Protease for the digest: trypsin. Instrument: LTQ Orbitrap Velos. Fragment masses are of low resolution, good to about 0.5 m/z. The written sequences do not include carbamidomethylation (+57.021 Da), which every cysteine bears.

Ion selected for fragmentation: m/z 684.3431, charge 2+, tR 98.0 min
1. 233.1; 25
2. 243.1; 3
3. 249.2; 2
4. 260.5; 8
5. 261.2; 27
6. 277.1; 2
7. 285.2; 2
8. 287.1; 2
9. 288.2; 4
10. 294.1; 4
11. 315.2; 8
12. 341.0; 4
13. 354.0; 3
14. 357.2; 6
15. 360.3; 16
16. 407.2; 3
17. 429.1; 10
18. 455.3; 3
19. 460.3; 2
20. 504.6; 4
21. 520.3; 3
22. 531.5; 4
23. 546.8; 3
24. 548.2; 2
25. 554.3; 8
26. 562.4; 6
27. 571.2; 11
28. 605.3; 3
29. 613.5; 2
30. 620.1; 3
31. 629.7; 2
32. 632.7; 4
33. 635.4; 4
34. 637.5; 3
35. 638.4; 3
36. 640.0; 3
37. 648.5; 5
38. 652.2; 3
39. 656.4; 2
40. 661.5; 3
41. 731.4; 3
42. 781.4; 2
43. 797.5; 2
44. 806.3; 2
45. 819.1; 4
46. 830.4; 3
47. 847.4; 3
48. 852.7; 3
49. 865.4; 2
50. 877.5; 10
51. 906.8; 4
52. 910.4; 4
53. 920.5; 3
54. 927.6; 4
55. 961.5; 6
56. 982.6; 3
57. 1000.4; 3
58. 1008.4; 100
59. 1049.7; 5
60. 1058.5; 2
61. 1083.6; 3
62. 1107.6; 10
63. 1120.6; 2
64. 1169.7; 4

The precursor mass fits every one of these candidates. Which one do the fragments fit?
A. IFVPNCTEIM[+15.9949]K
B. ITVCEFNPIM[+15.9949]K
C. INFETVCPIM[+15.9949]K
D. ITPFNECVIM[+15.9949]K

Answer: A
The matched b and y ions number 13 for A, 4 for B, 6 for C and 4 for D.

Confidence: very strong
Matched peaks:
ion	m/z
a2	233.1
b2-18	243.1
b2	261.2
y2-17	277.1
y2	294.1
b3	360.3
y3	407.2
b5-17 or y9(2+)	554.3
b5	571.2
b6	731.4
y6	797.5
b8	961.5
y8	1008.4
y9	1107.6